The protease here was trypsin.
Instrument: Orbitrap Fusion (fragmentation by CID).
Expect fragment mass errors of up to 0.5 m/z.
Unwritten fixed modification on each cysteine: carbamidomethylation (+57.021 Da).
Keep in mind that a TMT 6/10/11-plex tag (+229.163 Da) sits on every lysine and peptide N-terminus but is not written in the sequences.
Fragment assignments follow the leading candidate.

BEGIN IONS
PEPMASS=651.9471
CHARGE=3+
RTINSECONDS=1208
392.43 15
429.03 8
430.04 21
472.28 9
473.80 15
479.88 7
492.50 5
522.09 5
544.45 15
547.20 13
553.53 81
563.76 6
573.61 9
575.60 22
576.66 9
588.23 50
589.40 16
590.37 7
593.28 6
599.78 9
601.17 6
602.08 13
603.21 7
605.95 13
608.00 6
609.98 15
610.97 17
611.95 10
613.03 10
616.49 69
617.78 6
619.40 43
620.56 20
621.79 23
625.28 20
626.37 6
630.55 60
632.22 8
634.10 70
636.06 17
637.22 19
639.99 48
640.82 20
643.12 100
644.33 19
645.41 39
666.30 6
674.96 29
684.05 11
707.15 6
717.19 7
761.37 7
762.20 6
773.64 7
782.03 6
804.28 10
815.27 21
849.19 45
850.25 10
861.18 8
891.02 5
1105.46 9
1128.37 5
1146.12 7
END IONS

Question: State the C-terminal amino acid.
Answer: Arginine, symbol R.

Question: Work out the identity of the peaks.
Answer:
- 392.43: y3 +GCR
- 588.23: y5 +PV
- 804.28: y7 +SE
- 1105.46: y10 +PM[+15.9949]G
- 553.53: y10(2+)
- 849.19: b5
- 619.40: b9(2+)
- 684.05: b10(2+) +E
- 782.03: b12(2+) +PV
- 544.45: y10-H2O(2+)
- 674.96: b10-H2O(2+)
- 547.20: b7(2+) or a3
- 589.40: y5 13C
- 850.25: b5 13C

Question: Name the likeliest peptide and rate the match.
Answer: ACNCNPM[+15.9949]GSEPVGCR
How sure: 99%

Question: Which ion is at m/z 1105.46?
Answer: m/z 1105.46 is due to y10, that is, the last 10 residues (PMGSEPVGCR), charge 1+.

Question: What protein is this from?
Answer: Laminin subunit gamma-2 (LAMC2, Q13753), residues 572 to 586.

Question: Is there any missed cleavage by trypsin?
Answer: The peptide contains none.

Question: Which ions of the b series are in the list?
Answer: b5, b9, b10 and b12.